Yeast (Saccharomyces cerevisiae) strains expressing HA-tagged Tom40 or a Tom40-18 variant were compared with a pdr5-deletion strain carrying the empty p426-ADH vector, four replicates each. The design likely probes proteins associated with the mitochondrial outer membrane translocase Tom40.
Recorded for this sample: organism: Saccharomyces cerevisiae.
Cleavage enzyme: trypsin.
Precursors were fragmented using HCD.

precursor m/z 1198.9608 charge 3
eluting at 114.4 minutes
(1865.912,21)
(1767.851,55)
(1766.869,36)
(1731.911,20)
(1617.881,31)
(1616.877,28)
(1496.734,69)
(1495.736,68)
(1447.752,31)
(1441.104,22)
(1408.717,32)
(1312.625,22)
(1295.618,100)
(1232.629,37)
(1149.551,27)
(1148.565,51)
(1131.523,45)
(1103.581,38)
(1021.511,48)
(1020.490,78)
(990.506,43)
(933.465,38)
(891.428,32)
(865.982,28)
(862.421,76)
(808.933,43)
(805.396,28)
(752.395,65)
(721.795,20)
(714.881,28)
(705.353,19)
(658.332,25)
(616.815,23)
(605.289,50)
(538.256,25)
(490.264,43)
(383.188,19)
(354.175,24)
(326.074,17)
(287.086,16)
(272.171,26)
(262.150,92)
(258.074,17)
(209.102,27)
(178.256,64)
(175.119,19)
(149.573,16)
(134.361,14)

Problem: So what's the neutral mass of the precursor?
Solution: The calculation (m/z − 1.00728) × 3 returns 3593.861 Da.

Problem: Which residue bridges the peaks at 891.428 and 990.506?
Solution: Between the peaks lies a gap of 99.078, matching valine (V), for which the residue mass is 99.068.

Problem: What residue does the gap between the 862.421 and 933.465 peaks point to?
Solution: The residue mass of alanine (A) is 71.037, which matches the gap of 71.044.

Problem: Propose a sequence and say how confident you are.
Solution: AHLTDPQQVLETLGLLVGDVSLFQSAGTVDLDSR, 0.99

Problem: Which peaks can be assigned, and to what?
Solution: 175.12 y1+ | 209.10 b2+ | 262.15 y2+ | 354.18 int(PQQ) | 490.26 y4+ | 538.26 b5+ | 605.29 y5+ | 616.82 b11++ | 658.33 b12-H2O++ | 714.88 b13-H2O++ | 752.40 b14++ | 805.40 y7+ | 808.93 b15++ | 862.42 y8+ | 891.43 b8+ | 933.47 y9+ | 990.51 b9+ | 1020.49 y10+ | 1103.58 b10+ | 1131.52 y11-NH3+ | 1148.57 y11+ | 1232.63 b11+ | 1295.62 y12+ | 1408.72 y13+ | 1495.74 y14+ | 1496.73 y14+ 13C | 1616.88 b15+ | 1617.88 b15+ 13C | 1766.87 y17+ | 1865.91 y18+

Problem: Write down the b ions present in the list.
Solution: b2, b5, b8, b9, b10, b11, b14 and b15.

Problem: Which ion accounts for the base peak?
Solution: The peak at m/z 1295.618 is the ion y12+, which here means the last 12 residues (FQSAGTVDLDSR), charge 1+.

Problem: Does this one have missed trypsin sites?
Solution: No missed sites.

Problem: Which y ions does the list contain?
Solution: y1, y2, y4, y5, y7, y8, y9, y10, y11, y12, y13, y14, y17 and y18.